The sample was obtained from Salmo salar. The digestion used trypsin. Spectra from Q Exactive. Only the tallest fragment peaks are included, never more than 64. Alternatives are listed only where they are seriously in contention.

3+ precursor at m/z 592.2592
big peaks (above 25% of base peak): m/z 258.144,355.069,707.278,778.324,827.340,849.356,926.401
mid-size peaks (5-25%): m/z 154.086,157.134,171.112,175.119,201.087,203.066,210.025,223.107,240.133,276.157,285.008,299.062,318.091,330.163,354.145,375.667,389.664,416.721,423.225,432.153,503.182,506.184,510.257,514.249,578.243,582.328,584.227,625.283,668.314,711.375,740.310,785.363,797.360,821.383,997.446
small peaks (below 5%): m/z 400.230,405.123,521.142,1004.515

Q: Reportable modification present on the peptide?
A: Yes, list oxidation on M2 and carbamidomethylation on C3.

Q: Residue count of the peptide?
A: It contains 16 residues.

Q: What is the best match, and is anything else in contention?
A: KM[+15.9949]C[+57.0215]AAEAAVSDDSFEK
Probability correct: 0.99
Close rivals: none found

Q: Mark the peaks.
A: 276.157 is y2, 423.225 is y3, 510.257 is y4, 625.283 is y5, 740.310 is y6, 827.340 is y7, 926.401 is y8, 997.446 is y9, 578.243 is b5, 707.278 is b6, 354.145 is b6^2, 778.324 is b7, 389.664 is b7^2, 849.356 is b8, 258.144 is y2-18, 785.363 is b8-64, 171.112 is internal AV, 201.087 is internal AE, 203.066 is internal SD, 318.091 is internal SDD, 405.123 is internal SDDS, 432.153 is internal C[+57.0215]AAE

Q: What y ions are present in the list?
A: y2, y3, y4, y5, y6, y7, y8 and y9.

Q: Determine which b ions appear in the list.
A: b5, b6, b7 and b8.